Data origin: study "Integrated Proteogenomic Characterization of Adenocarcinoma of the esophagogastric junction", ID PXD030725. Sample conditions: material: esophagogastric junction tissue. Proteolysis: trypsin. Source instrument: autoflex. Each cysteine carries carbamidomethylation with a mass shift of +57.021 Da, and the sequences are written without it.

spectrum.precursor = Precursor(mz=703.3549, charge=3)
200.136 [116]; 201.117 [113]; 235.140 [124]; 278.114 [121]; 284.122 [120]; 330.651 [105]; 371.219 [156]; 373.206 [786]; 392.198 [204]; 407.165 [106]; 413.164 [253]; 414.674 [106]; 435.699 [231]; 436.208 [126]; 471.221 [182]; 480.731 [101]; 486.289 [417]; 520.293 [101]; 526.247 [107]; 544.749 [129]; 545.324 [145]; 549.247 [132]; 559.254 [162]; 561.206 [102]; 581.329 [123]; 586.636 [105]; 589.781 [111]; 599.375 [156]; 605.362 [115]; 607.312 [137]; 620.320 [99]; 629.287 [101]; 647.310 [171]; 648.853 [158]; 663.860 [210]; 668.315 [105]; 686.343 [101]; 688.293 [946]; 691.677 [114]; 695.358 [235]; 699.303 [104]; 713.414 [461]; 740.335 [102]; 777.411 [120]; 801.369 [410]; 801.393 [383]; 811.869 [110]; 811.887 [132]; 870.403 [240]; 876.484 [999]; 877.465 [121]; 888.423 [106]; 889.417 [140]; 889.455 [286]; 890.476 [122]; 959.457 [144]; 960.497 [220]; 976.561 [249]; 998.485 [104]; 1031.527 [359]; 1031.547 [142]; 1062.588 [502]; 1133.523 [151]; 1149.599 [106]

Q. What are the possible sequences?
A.
  M[Oxidation]KPDAELSASSVYNLLPEK: strong
  MKP[Oxidation]DAELSASSVYNLLPEK: very weak

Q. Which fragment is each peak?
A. [(235.140, "y4-NH3(2+)"), (278.114, "internal YN"), (284.122, "internal PDA"), (373.206, "y3"), (413.164, "internal PDAE"), (435.699, "b8-H2O(2+)"), (471.221, "b9-H2O(2+)"), (486.289, "y4"), (526.247, "internal PDAEL"), (559.254, "b5"), (599.375, "y5"), (688.293, "b6"), (713.414, "y6"), (801.393, "b7"), (811.887, "b15(2+)"), (870.403, "b8-H2O"), (876.484, "y7"), (888.423, "b8"), (959.457, "b9"), (1062.588, "y9"), (1133.523, "b11"), (1149.599, "y10")]